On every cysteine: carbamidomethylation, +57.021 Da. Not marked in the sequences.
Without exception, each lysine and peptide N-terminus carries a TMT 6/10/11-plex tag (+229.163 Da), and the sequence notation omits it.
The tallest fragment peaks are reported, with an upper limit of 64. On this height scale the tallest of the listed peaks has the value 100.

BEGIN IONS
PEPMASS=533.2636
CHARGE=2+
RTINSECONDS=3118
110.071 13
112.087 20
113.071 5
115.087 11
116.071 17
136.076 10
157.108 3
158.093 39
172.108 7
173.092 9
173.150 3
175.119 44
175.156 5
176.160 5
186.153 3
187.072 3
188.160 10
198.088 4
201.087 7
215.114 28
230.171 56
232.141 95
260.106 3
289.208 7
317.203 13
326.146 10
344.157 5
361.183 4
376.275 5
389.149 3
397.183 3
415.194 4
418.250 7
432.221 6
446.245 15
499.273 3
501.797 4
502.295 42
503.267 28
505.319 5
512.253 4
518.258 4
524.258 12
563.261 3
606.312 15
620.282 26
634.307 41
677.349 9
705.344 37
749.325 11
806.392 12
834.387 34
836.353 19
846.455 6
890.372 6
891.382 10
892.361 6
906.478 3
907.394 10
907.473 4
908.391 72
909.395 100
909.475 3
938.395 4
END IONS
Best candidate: SEGMAEGR (0.99)
Molecular formula: C39[13C]4H73N12[15N]O16S | Theoretical neutral mass: 1064.5123 Da | Bond coverage: 7 of 7 | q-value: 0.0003 | From protein: Ribosomal silencing factor RsfS (rsfS, Q31RX3) | Measured neutral mass: 1064.513 Da | Stretches of unproven order: none
Peak identities: 232.141 y2+, 230.171 tag ion, 175.119 y1+, 634.307 b4+, 158.093 y1-NH3+, 705.344 b5+, 834.387 b6+, 215.114 y2-NH3+, 503.267 b3+, 620.282 y6+, 112.087 imm R-NH3, 606.312 a4+, 446.245 b2+, 317.203 b1+, 524.258 precursor-H2O++, 806.392 a6+, 749.325 y7+, 677.349 a5+, 173.092 int AE-CO, 201.087 int AE, 418.250 a2+, 289.208 a1+, 432.221 y4+, 344.157 y3-NH3+, 361.183 y3+, 415.194 y4-NH3+, 563.261 y5+, 389.149 int EGMA, 260.106 int GMA, 157.108 y1-H2O+, 187.072 int EG

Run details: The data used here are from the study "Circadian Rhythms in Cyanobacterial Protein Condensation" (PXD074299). Biological source: Synechococcus elongatus PCC 7942 = FACHB-805. The proteins had been digested by trypsin. Setup: Orbitrap Fusion Lumos, HCD.